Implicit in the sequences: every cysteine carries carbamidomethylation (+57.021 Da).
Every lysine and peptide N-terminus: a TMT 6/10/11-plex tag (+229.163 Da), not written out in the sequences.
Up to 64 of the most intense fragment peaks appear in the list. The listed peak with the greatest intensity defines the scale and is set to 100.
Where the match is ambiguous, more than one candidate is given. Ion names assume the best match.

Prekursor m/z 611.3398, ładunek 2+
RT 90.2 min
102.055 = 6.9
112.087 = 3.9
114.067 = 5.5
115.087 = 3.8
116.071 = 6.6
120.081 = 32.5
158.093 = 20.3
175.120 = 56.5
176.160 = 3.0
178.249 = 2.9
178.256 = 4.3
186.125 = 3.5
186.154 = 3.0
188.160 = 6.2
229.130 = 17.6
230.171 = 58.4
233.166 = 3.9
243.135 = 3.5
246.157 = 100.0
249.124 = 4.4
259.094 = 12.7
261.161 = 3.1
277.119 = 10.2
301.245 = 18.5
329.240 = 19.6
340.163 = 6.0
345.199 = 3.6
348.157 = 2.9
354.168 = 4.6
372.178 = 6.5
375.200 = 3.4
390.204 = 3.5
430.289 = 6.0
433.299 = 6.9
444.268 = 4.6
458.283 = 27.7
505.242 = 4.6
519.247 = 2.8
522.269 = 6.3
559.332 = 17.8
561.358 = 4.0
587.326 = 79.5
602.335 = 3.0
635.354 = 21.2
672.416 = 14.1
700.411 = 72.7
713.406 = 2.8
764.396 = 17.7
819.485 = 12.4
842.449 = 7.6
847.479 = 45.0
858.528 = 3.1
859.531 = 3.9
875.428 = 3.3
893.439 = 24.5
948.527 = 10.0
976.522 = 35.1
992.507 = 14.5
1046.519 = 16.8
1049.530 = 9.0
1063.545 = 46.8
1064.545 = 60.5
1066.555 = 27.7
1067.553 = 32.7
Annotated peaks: y1 (175.120); y2 (246.157); y3 (375.200); y4 (522.269); y5 (635.354); y6 (764.396); y7 (893.439); b1 (329.240); b2 (458.283); b3 (587.326); b4 (700.411); b5 (847.479); b6 (976.522); y1-NH3 (158.093); y2-NH3 (229.130); y4-NH3 (505.242); y7-H2O (875.428); a1 (301.245); a2 (430.289); a3 (559.332); a4 (672.416); a5 (819.485); a6 (948.527); prec-H2O++ (602.335); int LF-CO (233.166); int EL (243.135); int FE-CO (249.124); int EE (259.094); int LF (261.161); int FE (277.119); int FEA (348.157); int EEL-H2O (354.168); int EEL (372.178); int ELF (390.204); int EELF (519.247); immonium E (102.055); immonium R-NH3 (112.087); immonium F (120.081); intact tag (230.171)
Proposed sequence: VEELFEAR (very strong)
Modifications: only the fixed ones | Molecular formula: C52[13C]4H89N12[15N]O17 | Precursor error: +3.8 ppm | Matched intensity: 73% | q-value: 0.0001 | Protein: DNA-directed RNA polymerase subunit beta' (rpoC, Q250N9) | Taxon: Desulfitobacterium hafniense | Measured neutral mass: 1220.665 Da | Order not shown by the fragments: none

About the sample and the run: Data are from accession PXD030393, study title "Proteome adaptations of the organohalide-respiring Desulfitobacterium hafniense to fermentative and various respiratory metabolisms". Organism: Desulfitobacterium hafniense DCB-2. Sample details: strain: DCB-2; material: cells; extract: OFF-Gel peptide fraction; fraction: 01. Proteins were proteolysed with trypsin. Tandem mass spectra were obtained on Orbitrap Fusion Lumos by means of HCD fragmentation.